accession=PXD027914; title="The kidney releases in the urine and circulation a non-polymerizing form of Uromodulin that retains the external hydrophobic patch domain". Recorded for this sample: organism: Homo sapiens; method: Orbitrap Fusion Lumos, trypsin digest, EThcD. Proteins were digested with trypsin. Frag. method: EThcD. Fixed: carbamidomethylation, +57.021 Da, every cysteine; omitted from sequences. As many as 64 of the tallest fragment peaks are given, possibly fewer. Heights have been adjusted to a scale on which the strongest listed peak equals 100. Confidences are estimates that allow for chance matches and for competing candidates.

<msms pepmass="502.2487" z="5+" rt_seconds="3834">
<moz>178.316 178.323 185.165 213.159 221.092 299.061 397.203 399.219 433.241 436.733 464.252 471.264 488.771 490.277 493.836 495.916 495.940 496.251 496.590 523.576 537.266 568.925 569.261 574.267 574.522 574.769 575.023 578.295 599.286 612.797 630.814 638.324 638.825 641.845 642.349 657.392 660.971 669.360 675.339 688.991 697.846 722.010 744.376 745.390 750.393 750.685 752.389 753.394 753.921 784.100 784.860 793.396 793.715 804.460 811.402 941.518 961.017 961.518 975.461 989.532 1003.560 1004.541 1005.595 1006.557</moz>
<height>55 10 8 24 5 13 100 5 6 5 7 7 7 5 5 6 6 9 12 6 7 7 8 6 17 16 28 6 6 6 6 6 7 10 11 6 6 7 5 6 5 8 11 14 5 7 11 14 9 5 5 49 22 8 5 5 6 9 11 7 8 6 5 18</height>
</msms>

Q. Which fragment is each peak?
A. a2 185.165 | b2 213.159 | b4 399.219 | c8++ 471.264 | z14+++ 568.925 | z14+++ isotope 569.261 | y14+++ 574.267 | c6 657.392 | z18+++ 722.010 | c19+++ 750.685 | c7 804.460 | c14++ 811.402 | c8 941.518 | c17++ 975.461

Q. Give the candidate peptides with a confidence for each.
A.
* LVDALQFHEEHGEVCPANWKK | 0.99